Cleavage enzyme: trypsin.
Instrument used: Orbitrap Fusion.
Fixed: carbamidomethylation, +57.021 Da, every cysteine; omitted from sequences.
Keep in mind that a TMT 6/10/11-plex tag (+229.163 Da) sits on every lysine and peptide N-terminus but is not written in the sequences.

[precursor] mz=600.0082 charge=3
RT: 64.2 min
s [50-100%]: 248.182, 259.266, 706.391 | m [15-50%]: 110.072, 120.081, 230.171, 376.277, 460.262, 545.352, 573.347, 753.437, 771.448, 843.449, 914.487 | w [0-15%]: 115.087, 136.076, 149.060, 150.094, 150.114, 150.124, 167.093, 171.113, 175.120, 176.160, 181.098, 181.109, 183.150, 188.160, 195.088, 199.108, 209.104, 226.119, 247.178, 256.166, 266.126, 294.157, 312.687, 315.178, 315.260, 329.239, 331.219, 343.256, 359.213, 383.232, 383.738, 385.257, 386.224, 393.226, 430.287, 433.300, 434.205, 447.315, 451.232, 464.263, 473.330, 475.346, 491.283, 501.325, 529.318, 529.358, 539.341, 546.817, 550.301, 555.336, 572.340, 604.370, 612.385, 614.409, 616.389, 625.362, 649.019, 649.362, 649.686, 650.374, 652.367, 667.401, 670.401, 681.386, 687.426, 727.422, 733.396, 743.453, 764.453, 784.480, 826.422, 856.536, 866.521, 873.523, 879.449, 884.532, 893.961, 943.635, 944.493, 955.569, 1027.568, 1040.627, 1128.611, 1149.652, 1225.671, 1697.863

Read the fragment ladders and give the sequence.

The precursor, m/z 600.0082 with charge state 3+, has neutral mass 1797.003 Da.

The y ladder begins at 19.018 (water plus a proton) and is read from the C-terminus:
y1 175.120: +156.102 = R
y3 451.232: +276.112 = perhaps E + F (order unknown)
y4 550.301: +99.069 = V
y 706.391: +156.090 = perhaps R, or G + V (order unknown)
y 843.449: +137.058 = H
y 914.487: +71.038 = A
y 1027.568: +113.081 = L/I
y 1128.611: +101.043 = T
y 1225.671: +97.060 = P
What is left from the last y ion to MH+: 572.34 = a gap that this step does not resolve

Start at 1.007 (a proton) and follow the b series from the N-terminus:
b1 359.213: +358.206 = E with the terminal +229.16
b2 460.262: +101.049 = T
b3 573.347: +113.085 = L/I
b4 670.401: +97.054 = P
b5 771.448: +101.047 = T
b6 884.532: +113.084 = L/I
b7 955.569: +71.037 = A
b9 1149.652: +194.083 = perhaps G + H (order unknown)

Across the two ladders, b 1149.652 to the complement of y 706.391: 57.03 = G
Across the two ladders, b 1149.652 to the complement of y 550.301: 99.06 = V

These steps get as far as ETLPTLAHGVV<276.112>R, leaving the gaps open. L stands for leucine or isoleucine, which have the same mass.

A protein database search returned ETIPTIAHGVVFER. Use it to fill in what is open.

276.112 = FE (calculated 276.111)
The peptide's calculated mass is 1796.999 Da.

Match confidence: firm, 99%
Annotated peaks:
706.391 y6
573.347 b3
843.449 y7
110.072 immonium H
771.448 b5
230.171 intact tag
460.262 b2
914.487 y8
753.437 b5-H2O
120.081 immonium F
545.352 a3
175.120 y1
884.532 b6
955.569 b7
1225.671 y11
866.521 b6-H2O
550.301 y4
359.213 b1
1149.652 b9
181.098 internal PT-H2O
195.088 internal HG
555.336 b3-H2O
856.536 a6
1027.568 y9
434.205 y3-NH3
209.104 internal AH
199.108 internal PT
294.157 internal HGV
451.232 y3
393.226 internal HGVV
181.109 internal AH-CO
226.119 y3 2+
331.219 a1
1128.611 y10
546.817 b8 2+
826.422 y7-NH3
167.093 internal HG-CO
670.401 b4
383.232 internal PTIA
171.113 internal PT-CO
743.453 a5
266.126 internal AHG
256.166 internal GVV